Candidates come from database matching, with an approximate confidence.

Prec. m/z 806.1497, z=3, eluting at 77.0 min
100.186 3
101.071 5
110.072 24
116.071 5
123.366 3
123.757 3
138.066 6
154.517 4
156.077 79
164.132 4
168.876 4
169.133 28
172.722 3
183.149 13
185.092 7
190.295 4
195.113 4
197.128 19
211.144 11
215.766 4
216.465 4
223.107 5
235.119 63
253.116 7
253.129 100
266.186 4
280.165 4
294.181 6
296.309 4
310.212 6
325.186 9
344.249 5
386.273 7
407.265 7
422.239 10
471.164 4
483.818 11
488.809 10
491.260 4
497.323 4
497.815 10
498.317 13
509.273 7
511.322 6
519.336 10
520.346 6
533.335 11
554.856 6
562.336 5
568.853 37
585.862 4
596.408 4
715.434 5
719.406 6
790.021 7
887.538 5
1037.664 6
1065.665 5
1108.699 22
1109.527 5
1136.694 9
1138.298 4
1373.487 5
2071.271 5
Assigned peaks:
- 156.077: y1
- 253.129: y2
- 562.336: y5
- 386.273: b1
- 596.408: b3
- 497.815: b7²⁺
- 1065.665: b8
- 533.335: b8²⁺
- 1136.694: b9
- 568.853: b9²⁺
- 715.434: b12²⁺
- 138.066: y1-H2O
- 235.119: y2-H2O
- 488.809: b7-H2O²⁺
- 1037.664: a8
- 1108.699: a9
- 169.133: internal PV-CO
- 183.149: internal PI-CO
- 185.092: internal SP
- 195.113: internal PP
- 197.128: internal PV
- 211.144: internal PI
- 294.181: internal PPV
- 310.212: internal LPV
- 325.186: internal PVQ
- 407.265: internal PLPV
- 422.239: internal PPVQ
- 509.273: internal PPVQS
- 520.346: internal PLPVI
- 101.071: imm(Q)
- 110.072: imm(H)
- 498.317: b7²⁺ 13C
Assignment: [TMT6plex]-RPIPISTAAPPVQSPLPVIPH
Est. probability: 90%
Runners-up: none found
Modifications: a TMT 6/10/11-plex tag on the N-terminus | Formula: C110[13C]4H187N28[15N]O28 | Monoisotopic mass: 2415.4205 Da | Matched intensity: 78% | Protein: LIM domain binding 3 (LDB3, A0A5F9D453) | Location: 85-105 | Protein's organism: Oryctolagus cuniculus | Termini: one end was not made by the enzyme | Order not shown by the fragments: P2-I3, P4-T7, P10-V12, Q13-L16, P17-I19

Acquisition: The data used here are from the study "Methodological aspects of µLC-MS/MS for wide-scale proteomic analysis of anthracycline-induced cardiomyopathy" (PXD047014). Source species: Oryctolagus cuniculus. Recorded for this sample: strain: New Zealand White; material: left ventricular myocardium; tmt channels: daunorubicin-treated and saline control, 3 animals each. The protein sample was treated with trypsin for digestion. Instrument: Q Exactive; fragmentation: HCD.